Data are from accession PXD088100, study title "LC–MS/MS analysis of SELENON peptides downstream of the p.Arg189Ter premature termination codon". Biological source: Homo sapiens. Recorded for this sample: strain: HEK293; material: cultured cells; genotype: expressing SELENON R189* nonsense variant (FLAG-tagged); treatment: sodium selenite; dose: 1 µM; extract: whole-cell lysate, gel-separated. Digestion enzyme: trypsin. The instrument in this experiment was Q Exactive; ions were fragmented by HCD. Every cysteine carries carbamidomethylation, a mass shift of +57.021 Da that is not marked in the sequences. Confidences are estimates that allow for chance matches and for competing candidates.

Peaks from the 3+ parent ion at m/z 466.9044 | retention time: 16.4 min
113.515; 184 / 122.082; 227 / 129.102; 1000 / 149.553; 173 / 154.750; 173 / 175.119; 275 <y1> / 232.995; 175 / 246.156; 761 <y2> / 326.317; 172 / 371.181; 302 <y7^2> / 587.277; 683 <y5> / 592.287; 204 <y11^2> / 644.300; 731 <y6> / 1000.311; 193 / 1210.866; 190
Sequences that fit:
  SKKQEGPGPEDAR [almost certain, 98%]
Modified residues: none | Molecular formula: C57H95N19O22 | Monoisotopic mass: 1397.6899 Da | Precursor error: +1.0 ppm | Matched intensity: 54% | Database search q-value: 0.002 | Protein match: Zinc finger protein 512B (ZNF512B, Q96KM6) | Protein positions: 458-470 | Stretches of unproven order: S1-K2, K3-G6, P9-D11